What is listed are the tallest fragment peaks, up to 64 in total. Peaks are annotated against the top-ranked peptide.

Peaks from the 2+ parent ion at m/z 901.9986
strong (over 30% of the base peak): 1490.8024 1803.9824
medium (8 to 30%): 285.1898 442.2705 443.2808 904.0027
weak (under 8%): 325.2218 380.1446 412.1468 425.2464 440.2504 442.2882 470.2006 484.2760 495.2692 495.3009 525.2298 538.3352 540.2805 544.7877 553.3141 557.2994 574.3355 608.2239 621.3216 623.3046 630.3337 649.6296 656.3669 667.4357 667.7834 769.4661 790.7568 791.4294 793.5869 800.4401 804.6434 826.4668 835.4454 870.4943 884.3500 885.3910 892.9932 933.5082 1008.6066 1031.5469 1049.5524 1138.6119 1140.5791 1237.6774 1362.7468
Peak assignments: {"y4": 442.2705, "y5 +D": 557.2994, "y6 +V": 656.3669, "y7 +I": 769.4661, "y8 +T": 870.4943, "y10 +MH": 1138.6119, "y11 +V": 1237.6774, "y14 +PGV": 1490.8024, "b10": 933.5082, "y4-NH3": 425.2464, "y5-NH3": 540.2805, "y9-H2O^2": 495.2692, "precursor-H2O^2": 892.9932}
Suggested sequence: IAGAPGVVMHTIVDPGLR (90%)
PTMs: none
Chemical formula: C80H135N23O22S
Precursor mass error: -2.6 ppm
Backbone bonds with an ion: 8 of 17
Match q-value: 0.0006
Source protein: Putative pyruvate, phosphate dikinase regulatory protein (CC_0001, Q9AC59)
Protein's organism: Caulobacter vibrioides

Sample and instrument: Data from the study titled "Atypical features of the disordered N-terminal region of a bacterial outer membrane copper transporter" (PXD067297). Sample from Caulobacter vibrioides NA1000. Conditions of this sample: strain: NA1000; medium: PYE. Peptides were produced with trypsin as the protease. Recorded on timsTOF Pro.